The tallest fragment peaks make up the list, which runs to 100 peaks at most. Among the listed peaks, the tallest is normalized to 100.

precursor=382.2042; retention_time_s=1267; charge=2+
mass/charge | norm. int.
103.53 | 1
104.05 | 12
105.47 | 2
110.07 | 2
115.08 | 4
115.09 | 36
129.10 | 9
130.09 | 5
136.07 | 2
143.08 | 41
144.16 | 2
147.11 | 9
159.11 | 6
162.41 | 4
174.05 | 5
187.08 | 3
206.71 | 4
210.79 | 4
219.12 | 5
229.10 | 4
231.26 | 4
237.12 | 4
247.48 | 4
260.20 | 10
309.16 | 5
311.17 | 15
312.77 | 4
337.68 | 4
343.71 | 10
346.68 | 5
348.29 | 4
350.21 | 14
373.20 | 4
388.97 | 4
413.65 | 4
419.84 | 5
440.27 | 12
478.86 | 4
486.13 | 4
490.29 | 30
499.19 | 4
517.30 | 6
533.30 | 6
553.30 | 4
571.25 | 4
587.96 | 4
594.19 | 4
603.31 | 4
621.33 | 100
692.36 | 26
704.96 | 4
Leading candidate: AAMTELK 98%
Mods: none
Monoisotopic mass: 762.3946 Da
Error: -1.0 ppm
Matched intensity: 65%
Bond coverage: 5 of 6
Measured neutral mass: 762.394 Da
Order not shown by the fragments: T4-E5
Identified fragments: 104.05 (M immonium), 115.09 (a2), 129.10 (y1-H2O), 130.09 (y1-NH3), 143.08 (b2), 147.11 (y1), 260.20 (y2), 311.17 (y5²⁺), 337.68 (y6-H2O²⁺), 346.68 (y6²⁺), 373.20 (parent-H2O²⁺), 490.29 (y4), 603.31 (y5-H2O), 621.33 (y5), 692.36 (y6)

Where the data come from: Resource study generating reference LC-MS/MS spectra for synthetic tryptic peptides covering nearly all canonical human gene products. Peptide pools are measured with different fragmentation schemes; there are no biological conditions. Sample details: run type: standard. Dissociation method: HCD. No biological sample was used; the peptides were synthesised.